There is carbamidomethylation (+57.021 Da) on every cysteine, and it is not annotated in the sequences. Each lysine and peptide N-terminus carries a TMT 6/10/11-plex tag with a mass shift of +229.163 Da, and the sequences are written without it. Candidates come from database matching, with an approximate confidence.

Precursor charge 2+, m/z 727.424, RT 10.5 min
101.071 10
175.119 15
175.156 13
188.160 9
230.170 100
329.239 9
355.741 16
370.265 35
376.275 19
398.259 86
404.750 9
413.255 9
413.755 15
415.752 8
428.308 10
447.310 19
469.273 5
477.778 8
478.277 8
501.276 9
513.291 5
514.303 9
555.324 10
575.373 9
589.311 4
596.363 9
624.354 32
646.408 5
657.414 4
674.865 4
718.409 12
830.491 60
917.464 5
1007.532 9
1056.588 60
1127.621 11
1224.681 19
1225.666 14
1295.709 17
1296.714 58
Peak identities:
Q immonium: 101.071
intact tag: 230.170
a2: 370.265
y1: 376.275
b2: 398.259
y6²⁺: 415.752
y2: 447.310
y3: 575.373
a4: 596.363
b4: 624.354
y4: 646.408
y6: 830.491
b8: 1007.532
y8: 1056.588
y9: 1127.621
Top hit: PAPEPSAQAK (prob. 0.99)
Modified residues: only the fixed ones | Calculated monoisotopic mass: 1452.8342 Da | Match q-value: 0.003 | Measured neutral mass: 1452.833 Da | Residues the ladder does not order: P3-E4, P5-S6

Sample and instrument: The sample was sourced from Qipengyuania flava. Conditions of this sample: strain: 21-3; genome: CP032228; material: cells; genotype: wild type; medium: 2216E marine broth in artificial seawater. Proteins were proteolysed with trypsin. The instrument in this experiment was Q Exactive Plus; ions were fragmented by HCD.